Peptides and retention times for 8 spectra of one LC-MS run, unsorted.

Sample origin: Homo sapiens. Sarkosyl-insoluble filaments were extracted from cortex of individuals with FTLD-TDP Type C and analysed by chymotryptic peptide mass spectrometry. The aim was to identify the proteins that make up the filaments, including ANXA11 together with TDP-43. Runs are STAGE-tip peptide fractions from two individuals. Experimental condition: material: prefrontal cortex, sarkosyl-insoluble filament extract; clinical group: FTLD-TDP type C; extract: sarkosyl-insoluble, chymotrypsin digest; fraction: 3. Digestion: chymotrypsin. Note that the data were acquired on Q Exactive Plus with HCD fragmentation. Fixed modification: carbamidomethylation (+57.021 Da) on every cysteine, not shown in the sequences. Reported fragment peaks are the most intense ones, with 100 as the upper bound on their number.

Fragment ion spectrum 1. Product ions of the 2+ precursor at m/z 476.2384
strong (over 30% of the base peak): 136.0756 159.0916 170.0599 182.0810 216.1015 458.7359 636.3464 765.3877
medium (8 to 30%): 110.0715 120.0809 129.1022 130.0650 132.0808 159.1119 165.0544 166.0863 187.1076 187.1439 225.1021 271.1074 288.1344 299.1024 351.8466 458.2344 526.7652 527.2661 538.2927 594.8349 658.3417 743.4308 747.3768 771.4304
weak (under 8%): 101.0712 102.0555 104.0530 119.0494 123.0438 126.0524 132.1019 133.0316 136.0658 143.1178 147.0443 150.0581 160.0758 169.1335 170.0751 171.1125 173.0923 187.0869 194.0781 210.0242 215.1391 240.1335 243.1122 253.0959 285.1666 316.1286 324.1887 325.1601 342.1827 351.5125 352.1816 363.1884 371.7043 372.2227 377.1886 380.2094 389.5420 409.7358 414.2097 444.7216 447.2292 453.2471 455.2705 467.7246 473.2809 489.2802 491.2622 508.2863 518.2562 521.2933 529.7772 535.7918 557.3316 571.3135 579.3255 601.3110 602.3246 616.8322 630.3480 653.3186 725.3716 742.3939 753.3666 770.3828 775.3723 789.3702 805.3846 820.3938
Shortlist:
* WEGARGLY | 99%
Explained peaks:
102.0555: immonium E
136.0756: immonium Y
159.0916: immonium W
182.0810: y1
285.1666: GAR internal
288.1344: a2
316.1286: b2
352.1816: y3
377.1886: b7-NH3++
414.2097: EGAR internal
467.7246: precursor-NH3++
491.2622: y4-NH3
508.2863: y4
579.3255: y5
636.3464: y6
747.3768: y7-H2O
753.3666: b7-NH3
765.3877: y7
RT: 53.9 min

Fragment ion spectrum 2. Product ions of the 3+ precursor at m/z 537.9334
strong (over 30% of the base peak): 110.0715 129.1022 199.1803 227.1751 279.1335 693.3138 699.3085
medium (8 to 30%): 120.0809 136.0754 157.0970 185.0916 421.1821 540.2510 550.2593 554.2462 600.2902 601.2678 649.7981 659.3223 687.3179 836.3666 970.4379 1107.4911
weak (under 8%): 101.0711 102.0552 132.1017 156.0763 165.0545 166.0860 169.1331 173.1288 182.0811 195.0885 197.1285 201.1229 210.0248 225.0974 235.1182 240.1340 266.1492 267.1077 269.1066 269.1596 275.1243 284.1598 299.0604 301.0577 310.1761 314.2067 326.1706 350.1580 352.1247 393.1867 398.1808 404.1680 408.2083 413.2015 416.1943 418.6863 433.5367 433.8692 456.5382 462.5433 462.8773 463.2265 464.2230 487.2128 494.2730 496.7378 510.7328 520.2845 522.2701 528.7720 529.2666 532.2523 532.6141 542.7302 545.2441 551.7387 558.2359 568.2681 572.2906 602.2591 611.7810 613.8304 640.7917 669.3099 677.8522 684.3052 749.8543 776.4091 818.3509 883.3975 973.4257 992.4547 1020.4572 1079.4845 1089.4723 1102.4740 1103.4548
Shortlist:
* LLSPVEHHPADHPY | 99%
Explained peaks:
102.0552: immonium E
110.0715: immonium H
136.0754: immonium Y
157.0970: SP-CO internal
169.1331: PV-CO internal
173.1288: LS-CO internal
182.0811: y1
185.0916: SP internal
197.1285: PV internal
199.1803: a2
201.1229: LS internal
227.1751: b2
235.1182: HP internal
266.1492: SPV-H2O internal
267.1077: EH internal
275.1243: HH internal
279.1335: y2
284.1598: SPV internal
314.2067: b3
326.1706: PVE internal
350.1580: y6++
398.1808: y3-H2O
404.1680: EHH internal
413.2015: SPVE internal
416.1943: y3
418.6863: y7++
421.1821: HPAD internal
433.5367: y11+++
433.8692: y11+++ M+1
462.5433: y12+++
462.8773: y12+++ M+1
463.2265: PVEH internal
487.2128: y8++
542.7302: y9-H2O++
551.7387: y9++
600.2902: PVEHH internal
601.2678: y10++
602.2591: y5
640.7917: y11-H2O++
649.7981: y11++
684.3052: y12-H2O++
693.3138: y12++
699.3085: y6
749.8543: y13++
818.3509: y7-H2O
836.3666: y7
973.4257: y8
1102.4740: y9
RT: 37.8 min

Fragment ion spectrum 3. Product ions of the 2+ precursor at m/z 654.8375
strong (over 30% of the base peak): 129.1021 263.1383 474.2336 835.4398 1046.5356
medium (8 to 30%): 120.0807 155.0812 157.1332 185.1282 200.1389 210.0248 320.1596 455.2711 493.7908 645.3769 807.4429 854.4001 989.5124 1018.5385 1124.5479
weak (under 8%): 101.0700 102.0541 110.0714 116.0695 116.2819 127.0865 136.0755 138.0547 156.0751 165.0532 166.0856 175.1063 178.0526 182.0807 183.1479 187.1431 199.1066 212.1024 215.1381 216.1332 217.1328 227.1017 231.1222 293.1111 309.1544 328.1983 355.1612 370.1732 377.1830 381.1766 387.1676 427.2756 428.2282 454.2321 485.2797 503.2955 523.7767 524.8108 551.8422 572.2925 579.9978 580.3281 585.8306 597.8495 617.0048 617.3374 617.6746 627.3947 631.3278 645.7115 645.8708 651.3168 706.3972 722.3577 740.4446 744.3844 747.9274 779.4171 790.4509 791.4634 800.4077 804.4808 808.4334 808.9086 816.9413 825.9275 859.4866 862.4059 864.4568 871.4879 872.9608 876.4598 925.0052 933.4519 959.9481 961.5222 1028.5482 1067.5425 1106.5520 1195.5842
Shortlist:
* LAGGRPPGEPGGPF | 99%
Explained peaks:
102.0541: immonium E
120.0807: immonium F
127.0865: PG-CO internal
155.0812: PG internal
157.1332: a2
166.0856: y1
185.1282: b2
199.1066: EP-CO internal
212.1024: PGG internal
227.1017: EP internal
263.1383: y2
309.1544: PGGP internal
320.1596: y3
377.1830: y4
381.1766: PPGE internal
427.2756: a5
455.2711: b5
474.2336: y5
523.7767: b12++
572.2925: b13++
706.3972: b8
807.4429: a9
835.4398: b9
854.4001: y9
961.5222: a11
989.5124: b11
1018.5385: a12
1046.5356: b12
1124.5479: y12
1195.5842: y13
RT: 55.2 min

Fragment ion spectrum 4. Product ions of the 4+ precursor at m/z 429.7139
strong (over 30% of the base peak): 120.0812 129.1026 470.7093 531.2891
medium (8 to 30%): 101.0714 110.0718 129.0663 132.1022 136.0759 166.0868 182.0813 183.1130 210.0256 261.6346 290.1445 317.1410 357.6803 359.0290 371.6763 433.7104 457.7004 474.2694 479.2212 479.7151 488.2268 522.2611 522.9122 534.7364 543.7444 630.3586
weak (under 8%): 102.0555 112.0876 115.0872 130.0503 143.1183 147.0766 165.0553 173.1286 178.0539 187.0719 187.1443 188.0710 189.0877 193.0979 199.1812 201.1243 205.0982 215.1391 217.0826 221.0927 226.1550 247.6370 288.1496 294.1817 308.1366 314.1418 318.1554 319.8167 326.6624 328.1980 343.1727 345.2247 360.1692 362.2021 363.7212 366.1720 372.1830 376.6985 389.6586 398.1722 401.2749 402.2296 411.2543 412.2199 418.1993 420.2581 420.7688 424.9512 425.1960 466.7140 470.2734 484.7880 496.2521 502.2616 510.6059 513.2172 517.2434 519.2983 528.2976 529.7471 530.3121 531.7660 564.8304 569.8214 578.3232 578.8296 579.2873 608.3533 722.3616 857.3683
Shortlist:
* RMPHGYDTQVGERGL | 99%
Explained peaks:
101.0714: immonium Q
102.0555: immonium E
110.0718: immonium H
112.0876: immonium R-NH3
132.1022: y1
136.0759: immonium Y
261.6346: b4++
288.1496: b2
290.1445: b5++
328.1980: y3-NH3
343.1727: GER internal
345.2247: y3
371.6763: b6++
470.7093: b8-H2O++
474.2694: y4
479.7151: b8++
522.2611: b4
531.2891: y5
534.7364: b9-H2O++
543.7444: b9++
579.2873: b5
630.3586: y6
857.3683: b7
RT: 40.7 min

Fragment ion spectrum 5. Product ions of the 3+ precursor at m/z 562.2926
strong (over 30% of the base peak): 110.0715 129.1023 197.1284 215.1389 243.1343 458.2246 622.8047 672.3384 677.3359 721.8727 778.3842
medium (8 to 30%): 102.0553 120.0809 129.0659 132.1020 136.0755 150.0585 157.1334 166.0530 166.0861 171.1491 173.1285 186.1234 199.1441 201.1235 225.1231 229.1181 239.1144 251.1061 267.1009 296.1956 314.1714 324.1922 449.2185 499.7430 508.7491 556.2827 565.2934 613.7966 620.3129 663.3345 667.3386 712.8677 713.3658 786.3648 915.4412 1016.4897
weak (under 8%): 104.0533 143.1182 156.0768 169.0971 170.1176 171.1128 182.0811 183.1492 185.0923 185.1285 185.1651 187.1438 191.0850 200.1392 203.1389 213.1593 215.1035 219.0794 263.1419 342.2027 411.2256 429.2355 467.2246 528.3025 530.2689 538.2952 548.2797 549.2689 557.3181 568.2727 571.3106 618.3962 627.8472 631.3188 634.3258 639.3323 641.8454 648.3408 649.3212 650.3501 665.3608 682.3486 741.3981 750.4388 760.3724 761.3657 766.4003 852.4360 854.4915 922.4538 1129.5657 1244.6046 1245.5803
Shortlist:
* EIVVDLTHTGPSNRF | 99%
Explained peaks:
102.0553: a1
110.0715: immonium H
120.0809: immonium F
166.0861: y1
171.1491: VV-CO internal
185.0923: PS internal
185.1651: IV-CO internal
199.1441: VV internal
201.1235: DL-CO internal
213.1593: IV internal
215.1035: VD internal
215.1389: a2
225.1231: b2-H2O
229.1181: DL internal
239.1144: TH internal
243.1343: b2
314.1714: VVD internal
324.1922: b3-H2O
342.2027: b3
429.2355: VDLT internal
449.2185: y8-H2O++
458.2246: y8++
467.2246: DLTH internal
499.7430: y9-H2O++
508.7491: y9++
565.2934: y10++
613.7966: y11-H2O++
620.3129: y5
622.8047: y11++
663.3345: y12-H2O++
672.3384: y12++
677.3359: y6
682.3486: b13++
712.8677: y13-H2O++
713.3658: y13-NH3++
721.8727: y13++
760.3724: y7-H2O
778.3842: y7
915.4412: y8
1016.4897: y9
1129.5657: y10
1244.6046: y11
RT: 77.2 min

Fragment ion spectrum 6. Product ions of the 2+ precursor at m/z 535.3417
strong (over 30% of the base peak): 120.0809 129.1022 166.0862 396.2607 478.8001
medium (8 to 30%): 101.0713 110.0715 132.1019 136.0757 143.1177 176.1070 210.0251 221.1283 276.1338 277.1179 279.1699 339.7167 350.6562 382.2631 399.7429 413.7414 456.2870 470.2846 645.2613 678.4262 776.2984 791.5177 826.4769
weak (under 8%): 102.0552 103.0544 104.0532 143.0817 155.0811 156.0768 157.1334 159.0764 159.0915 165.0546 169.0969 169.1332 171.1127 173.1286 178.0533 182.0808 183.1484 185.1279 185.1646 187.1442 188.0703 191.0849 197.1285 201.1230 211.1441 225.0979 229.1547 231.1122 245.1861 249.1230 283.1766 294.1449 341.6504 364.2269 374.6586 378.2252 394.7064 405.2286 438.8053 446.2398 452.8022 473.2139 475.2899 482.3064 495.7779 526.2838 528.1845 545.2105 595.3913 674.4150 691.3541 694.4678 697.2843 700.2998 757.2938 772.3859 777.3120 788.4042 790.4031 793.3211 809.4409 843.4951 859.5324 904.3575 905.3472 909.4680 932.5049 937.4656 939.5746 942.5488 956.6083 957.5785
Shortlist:
* IPGKKAPVLF | 99%
Explained peaks:
120.0809: immonium F
166.0862: y1
183.1484: a2
211.1441: b2
279.1699: y2
283.1766: PGK internal
396.2607: b4
452.8022: b9++
470.2846: y9-NH3++
475.2899: y4
478.8001: y9++
482.3064: PGKKA internal
595.3913: b6
791.5177: b8
859.5324: y8
RT: 56.8 min

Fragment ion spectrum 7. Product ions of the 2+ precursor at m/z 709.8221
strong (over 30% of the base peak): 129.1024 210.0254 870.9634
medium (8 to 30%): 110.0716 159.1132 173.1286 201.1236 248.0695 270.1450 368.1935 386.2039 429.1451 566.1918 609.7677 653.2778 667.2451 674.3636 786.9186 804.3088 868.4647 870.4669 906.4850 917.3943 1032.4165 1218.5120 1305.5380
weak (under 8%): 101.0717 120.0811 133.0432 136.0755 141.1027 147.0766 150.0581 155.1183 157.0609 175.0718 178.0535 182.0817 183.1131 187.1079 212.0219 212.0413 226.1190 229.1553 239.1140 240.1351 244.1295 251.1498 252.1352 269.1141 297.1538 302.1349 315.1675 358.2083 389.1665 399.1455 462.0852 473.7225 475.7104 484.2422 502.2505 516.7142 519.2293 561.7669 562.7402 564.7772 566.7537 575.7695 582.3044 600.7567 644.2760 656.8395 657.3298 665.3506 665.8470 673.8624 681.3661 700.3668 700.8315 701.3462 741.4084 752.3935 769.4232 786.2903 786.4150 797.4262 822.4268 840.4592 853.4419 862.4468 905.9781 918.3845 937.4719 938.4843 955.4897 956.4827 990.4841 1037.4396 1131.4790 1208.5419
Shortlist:
* LSSVDLHTHCSY | 99%
Explained peaks:
110.0716: immonium H
133.0432: immonium C(cam)
136.0755: immonium Y
173.1286: a2
182.0817: y1
183.1131: b2-H2O
201.1236: b2
269.1141: y2
270.1450: b3-H2O
302.1349: SVD internal
389.1665: SSVD internal
399.1455: THC internal
429.1451: y3
484.2422: b5-H2O
502.2505: b5
516.7142: y8++
566.1918: y4
566.7537: b10-H2O++
575.7695: b10++
600.7567: y10-H2O++
609.7677: y10++
644.2760: y11-H2O++
653.2778: y11++
667.2451: y5
752.3935: b7
786.2903: y6-H2O
804.3088: y6
853.4419: b8
917.3943: y7
990.4841: b9
1032.4165: y8
1131.4790: y9
1218.5120: y10
1305.5380: y11
RT: 42.4 min

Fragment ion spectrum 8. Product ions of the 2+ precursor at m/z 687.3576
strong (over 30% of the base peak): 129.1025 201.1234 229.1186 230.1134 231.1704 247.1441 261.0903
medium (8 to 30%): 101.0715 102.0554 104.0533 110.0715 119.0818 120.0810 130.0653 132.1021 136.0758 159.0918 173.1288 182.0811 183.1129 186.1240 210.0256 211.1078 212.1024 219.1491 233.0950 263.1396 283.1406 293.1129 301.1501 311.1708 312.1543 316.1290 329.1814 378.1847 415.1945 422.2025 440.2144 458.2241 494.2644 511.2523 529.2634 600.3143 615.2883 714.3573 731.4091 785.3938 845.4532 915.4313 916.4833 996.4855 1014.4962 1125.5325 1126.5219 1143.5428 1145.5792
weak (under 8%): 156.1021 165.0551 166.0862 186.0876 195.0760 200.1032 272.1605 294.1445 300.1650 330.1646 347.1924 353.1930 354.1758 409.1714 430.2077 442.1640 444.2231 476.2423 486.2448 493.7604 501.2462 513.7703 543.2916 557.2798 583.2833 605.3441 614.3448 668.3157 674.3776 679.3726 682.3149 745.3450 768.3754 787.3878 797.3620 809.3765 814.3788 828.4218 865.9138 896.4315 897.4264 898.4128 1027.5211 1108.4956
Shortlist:
* EVTQANGKWEVL | 99%
Explained peaks:
101.0715: immonium Q
102.0554: a1
132.1021: y1
159.0918: immonium W
201.1234: a2
211.1078: b2-H2O
229.1186: b2
231.1704: y2
283.1406: TQA-H2O internal
300.1650: NGK internal
301.1501: TQA internal
311.1708: VTQ-H2O internal
312.1543: b3-H2O
329.1814: VTQ internal
330.1646: b3
415.1945: WEV internal
440.2144: b4-H2O
444.2231: KWE internal
458.2241: b4
486.2448: NGKW internal
501.2462: GKWE internal
511.2523: b5-H2O
513.7703: y9-H2O++
529.2634: b5
543.2916: KWEV internal
682.3149: b7-H2O
731.4091: y6
828.4218: b8
845.4532: y7
916.4833: y8
996.4855: b9-H2O
1014.4962: b9
1027.5211: y9-NH3
1125.5325: b10-H2O
1126.5219: b10-NH3
1143.5428: b10
RT: 72.0 min